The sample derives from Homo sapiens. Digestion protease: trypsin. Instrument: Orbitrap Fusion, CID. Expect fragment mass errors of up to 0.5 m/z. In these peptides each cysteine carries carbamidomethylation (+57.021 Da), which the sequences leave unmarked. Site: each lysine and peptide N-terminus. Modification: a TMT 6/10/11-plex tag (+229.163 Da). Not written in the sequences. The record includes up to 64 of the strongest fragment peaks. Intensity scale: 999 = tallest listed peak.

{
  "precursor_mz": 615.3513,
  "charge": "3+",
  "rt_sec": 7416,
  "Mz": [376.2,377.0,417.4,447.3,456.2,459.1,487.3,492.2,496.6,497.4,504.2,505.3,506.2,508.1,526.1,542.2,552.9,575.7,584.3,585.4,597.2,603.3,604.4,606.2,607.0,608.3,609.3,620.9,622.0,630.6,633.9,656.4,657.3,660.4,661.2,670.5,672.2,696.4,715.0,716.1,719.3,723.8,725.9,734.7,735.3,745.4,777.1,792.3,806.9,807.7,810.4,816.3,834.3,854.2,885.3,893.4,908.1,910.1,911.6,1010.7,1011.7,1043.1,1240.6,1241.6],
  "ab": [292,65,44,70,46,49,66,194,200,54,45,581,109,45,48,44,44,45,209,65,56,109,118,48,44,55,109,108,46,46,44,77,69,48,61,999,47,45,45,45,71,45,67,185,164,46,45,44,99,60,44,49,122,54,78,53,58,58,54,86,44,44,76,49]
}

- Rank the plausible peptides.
  GIALPETVDDVEK [99%]

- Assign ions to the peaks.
  - y1, 376.2
- y2, 505.3
- y3, 604.4
- y4, 719.3
- y5, 834.3
- b4, 584.3
- b6, 810.4
- b7, 911.6
- b7^2, 456.2
- b8, 1010.7
- b10, 1240.6
- b10^2, 620.9
- b11^2, 670.5
- b12^2, 734.7
- y2-18, 487.3
- b7-18, 893.4
- b8-18^2, 496.6
- precursor-18^3, 609.3
- y1+i, 377.0
- y2+i, 506.2
- b4+i, 585.4
- b8+i, 1011.7
- b10+i, 1241.6

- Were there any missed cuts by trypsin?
  Zero missed sites.